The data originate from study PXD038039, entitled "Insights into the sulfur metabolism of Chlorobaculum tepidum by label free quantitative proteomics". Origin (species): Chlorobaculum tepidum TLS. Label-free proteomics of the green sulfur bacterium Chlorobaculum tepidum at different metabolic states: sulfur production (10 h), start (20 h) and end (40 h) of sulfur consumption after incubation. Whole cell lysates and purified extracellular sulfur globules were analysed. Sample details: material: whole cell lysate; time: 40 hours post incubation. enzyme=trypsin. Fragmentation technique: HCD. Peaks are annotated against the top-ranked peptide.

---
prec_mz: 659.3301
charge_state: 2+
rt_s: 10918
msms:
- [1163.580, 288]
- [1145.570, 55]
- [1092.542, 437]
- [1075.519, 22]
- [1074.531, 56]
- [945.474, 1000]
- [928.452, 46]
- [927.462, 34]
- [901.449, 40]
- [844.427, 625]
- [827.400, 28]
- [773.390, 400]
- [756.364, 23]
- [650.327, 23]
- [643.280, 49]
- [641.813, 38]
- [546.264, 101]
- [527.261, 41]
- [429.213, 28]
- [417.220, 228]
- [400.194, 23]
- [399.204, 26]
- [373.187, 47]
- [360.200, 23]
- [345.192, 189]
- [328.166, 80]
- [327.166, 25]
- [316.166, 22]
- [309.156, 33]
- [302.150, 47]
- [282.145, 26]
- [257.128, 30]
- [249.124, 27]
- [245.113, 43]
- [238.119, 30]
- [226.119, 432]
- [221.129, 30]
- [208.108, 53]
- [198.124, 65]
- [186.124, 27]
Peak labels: a3 = 198.12; b3-H2O = 208.11; int FT-CO = 221.13; b3 = 226.12; int FT = 249.12; int PAF = 316.17; a4 = 345.19; y3 = 360.20; b4 = 373.19; y4-NH3 = 400.19; y4 = 417.22; b6-H2O = 527.26; y5 = 546.26; y6-NH3 = 643.28; p-H2O++ = 650.33; y7-NH3 = 756.36; y7 = 773.39; y8-NH3 = 827.40; y8 = 844.43; b9 = 901.45; y9-H2O = 927.46; y9-NH3 = 928.45; y9 = 945.47; y10-H2O = 1074.53; y10-NH3 = 1075.52; y10 = 1092.54; y11-H2O = 1145.57; y11 = 1163.58
Best candidate: GPAFTALNEGGQR, probability 99%
Mods: none | Formula: C56H88N18O19 | Theoretical neutral mass: 1316.6473 Da | Error: -1.3 ppm | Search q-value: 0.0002 | Protein match: Bacteriochlorophyll a protein (fmoA, Q46393) | Residues: 187-199 | Species: Chlorobaculum tepidum | Residues the ladder does not order: G1-P2, L7-N8, G11-R13